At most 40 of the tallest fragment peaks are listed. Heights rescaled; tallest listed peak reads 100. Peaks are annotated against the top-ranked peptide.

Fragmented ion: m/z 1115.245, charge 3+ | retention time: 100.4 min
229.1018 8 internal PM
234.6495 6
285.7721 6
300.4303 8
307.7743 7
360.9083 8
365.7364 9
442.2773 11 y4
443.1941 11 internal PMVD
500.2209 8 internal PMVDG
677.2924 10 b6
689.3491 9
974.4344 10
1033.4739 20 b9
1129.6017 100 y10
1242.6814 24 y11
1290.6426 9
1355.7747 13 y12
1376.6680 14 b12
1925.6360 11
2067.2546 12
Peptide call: MLVMSDVQEPFVPMVDGLLLPYNEALPGLR (0.60) or something else (0.40)

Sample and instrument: Peptides were generated by digestion with trypsin. Fragmentation technique: HCD.